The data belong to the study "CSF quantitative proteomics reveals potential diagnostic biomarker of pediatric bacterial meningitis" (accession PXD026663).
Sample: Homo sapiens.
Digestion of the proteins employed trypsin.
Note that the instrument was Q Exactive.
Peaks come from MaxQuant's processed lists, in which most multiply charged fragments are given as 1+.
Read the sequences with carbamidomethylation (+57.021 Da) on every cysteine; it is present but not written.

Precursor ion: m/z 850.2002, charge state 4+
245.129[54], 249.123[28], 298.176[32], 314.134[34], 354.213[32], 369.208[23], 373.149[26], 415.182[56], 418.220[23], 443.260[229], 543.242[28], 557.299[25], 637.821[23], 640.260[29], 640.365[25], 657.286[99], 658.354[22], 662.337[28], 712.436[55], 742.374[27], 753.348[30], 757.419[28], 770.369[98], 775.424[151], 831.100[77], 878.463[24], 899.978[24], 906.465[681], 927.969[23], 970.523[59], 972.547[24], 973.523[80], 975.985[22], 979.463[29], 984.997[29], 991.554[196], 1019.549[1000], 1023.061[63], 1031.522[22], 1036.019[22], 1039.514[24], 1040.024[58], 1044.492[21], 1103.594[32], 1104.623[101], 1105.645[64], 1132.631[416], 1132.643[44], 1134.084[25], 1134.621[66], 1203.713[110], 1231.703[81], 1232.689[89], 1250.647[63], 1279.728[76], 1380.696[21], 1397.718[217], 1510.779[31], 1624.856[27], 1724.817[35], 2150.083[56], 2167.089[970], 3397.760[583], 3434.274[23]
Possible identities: {"FNRPFLMIIVPTDTQNIFFMSKVTNPKQA": "very strong, 99%"}
Mods: none
Chemical formula: C157H245N39O41S2
Bonds covered: 17 of 28
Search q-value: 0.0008
Measured neutral mass: 3396.772 Da
Peak labels:
ion	m/z
y4	443.260
y5 +N	557.299
y6 +T	658.354
y7 +V	757.419
y9 +SK	972.547
y10 +M	1103.594
y11 +F	1250.647
y12 +F	1397.718
y14 +NI	1624.856
y17^2 +DTQ	984.997
y19 +PT	2167.089
b3 +FNR	418.220
b5 +PF	662.337
b6 +L	775.424
b7 +M	906.465
b8 +I	1019.549
b9 +I	1132.631
b10 +V	1231.703
y12-17	1380.696
y17-18^2	975.985
y19-17	2150.083
b15-18^2	878.463
a8	991.554
a10	1203.713
precursor	3397.760
int. PF	245.129
int. VPT	298.176
int. PTD	314.134
int. PKQ	354.213
int. PTDT	415.182
int. PTDTQ	543.242
int. PTDTQN	657.286